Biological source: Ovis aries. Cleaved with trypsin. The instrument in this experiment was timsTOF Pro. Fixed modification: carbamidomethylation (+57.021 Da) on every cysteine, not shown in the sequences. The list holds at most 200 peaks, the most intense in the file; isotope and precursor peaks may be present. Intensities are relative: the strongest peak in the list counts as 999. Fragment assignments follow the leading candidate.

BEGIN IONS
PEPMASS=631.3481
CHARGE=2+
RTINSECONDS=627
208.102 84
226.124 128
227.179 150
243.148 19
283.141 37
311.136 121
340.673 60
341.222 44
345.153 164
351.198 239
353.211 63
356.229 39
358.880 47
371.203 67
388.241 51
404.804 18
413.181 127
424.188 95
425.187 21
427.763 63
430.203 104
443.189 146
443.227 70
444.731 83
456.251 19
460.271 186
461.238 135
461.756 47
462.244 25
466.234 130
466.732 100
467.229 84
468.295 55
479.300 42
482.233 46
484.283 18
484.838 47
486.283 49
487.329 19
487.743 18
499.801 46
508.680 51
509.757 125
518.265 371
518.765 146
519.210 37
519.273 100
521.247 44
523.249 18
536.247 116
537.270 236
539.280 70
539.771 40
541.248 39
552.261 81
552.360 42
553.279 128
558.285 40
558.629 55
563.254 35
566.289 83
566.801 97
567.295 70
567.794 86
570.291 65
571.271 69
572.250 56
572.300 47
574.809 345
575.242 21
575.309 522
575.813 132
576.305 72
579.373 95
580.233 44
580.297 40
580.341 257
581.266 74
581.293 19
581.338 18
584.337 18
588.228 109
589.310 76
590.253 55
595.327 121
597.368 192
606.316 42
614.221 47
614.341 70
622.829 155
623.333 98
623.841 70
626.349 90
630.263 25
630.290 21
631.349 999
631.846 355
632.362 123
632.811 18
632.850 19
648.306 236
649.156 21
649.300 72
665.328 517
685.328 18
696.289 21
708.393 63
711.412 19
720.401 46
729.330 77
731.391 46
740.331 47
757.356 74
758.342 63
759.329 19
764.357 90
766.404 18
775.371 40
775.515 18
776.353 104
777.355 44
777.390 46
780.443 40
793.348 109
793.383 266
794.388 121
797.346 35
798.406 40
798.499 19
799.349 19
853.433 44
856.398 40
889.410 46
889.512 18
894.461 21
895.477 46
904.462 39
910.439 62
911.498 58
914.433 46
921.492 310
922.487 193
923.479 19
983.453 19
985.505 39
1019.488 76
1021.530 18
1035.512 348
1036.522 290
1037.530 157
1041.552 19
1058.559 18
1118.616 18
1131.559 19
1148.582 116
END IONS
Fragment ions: 227.179 b(2); 243.148 int. NK; 341.222 b(3); 351.198 y(3); 356.229 int. LNK; 371.203 int. NKQ; 443.189 int. QQAD; 456.251 b(8)++; 461.238 y(8)++; 466.234 y(4); 509.757 y(9)-NH3++; 518.265 y(9)++; 518.765 y(9)++ 13C; 537.270 y(5); 558.285 b(10)++; 566.289 y(10)-NH3++; 574.809 y(10)++; 579.373 b(5)-H2O; 580.341 b(5)-NH3; 597.368 b(5); 622.829 prec-NH3++; 623.333 prec-NH3++ 13C; 631.349 prec++; 631.846 prec++ 13C; 648.306 y(6)-NH3; 665.328 y(6); 708.393 b(6)-NH3; 775.371 y(7)-H2O; 776.353 y(7)-NH3; 777.355 y(7)-NH3 13C; 793.383 y(7); 794.388 y(7) 13C; 894.461 b(8)-NH3; 904.462 y(8)-NH3; 911.498 b(8); 921.492 y(8); 922.487 y(8) 13C; 1035.512 y(9); 1036.522 y(9) 13C; 1037.530 y(9) 13C2; 1041.552 b(9)-NH3; 1058.559 b(9)
Sequence: ILNKQQADFGK
Estimated confidence: 99%
Mods: none
Chemical formula: C56H92N16O17
Mass error: -0.8 ppm
Intensity explained: 52%
Cleavages seen: 10 of 10
Order not fixed by the main ion series: none